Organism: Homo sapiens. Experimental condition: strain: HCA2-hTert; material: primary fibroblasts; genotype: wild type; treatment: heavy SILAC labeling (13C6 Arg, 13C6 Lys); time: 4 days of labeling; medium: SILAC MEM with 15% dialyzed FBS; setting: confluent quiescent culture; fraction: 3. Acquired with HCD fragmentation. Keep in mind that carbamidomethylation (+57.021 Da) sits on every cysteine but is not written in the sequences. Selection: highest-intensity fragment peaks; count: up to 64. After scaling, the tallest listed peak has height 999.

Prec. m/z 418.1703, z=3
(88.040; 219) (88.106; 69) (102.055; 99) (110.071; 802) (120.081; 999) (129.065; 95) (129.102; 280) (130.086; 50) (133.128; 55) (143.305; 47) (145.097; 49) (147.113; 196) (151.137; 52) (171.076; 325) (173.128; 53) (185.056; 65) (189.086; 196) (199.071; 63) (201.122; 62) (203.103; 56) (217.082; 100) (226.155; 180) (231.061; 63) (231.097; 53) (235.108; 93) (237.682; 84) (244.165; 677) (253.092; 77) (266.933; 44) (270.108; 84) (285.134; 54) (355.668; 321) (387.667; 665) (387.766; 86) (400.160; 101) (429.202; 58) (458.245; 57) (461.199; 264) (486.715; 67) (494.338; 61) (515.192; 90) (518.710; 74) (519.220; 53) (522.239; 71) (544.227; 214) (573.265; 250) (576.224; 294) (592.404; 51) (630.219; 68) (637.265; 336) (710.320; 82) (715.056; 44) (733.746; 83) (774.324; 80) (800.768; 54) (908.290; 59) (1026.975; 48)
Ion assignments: 147.113 is y1 +K | 244.165 is y2 +P | 522.239 is y4 +MM(ox) | 637.265 is y5 +D | 774.324 is y6 +H | 387.667 is y6^2 | 461.199 is y7^2 +F | 518.710 is y8^2 +D | 576.224 is y9^2 +D | 217.082 is b2 +TD | 129.102 is y1-H2O | 130.086 is y1-NH3 | 226.155 is y2-H2O | 573.265 is y5-CH4SO | 355.668 is y6-CH4SO^2 | 429.202 is y7-CH4SO^2 | 486.715 is y8-CH4SO^2 | 544.227 is y9-CH4SO^2 | 199.071 is b2-H2O | 189.086 is a2 | 231.061 is int DD | 253.092 is int HD | 285.134 is int FH | 400.160 is int DFH | 88.040 is Imm-D | 110.071 is Imm-H | 120.081 is Imm-F
Best hit: TDDFHDMM(ox)PK
Confidence: low, 55%
Could also be: TDDFHDM(ox)MPK [low, 45%]
Localization is not certain.
Protein's organism: Homo sapiens
Neutral mass: 1251.489 Da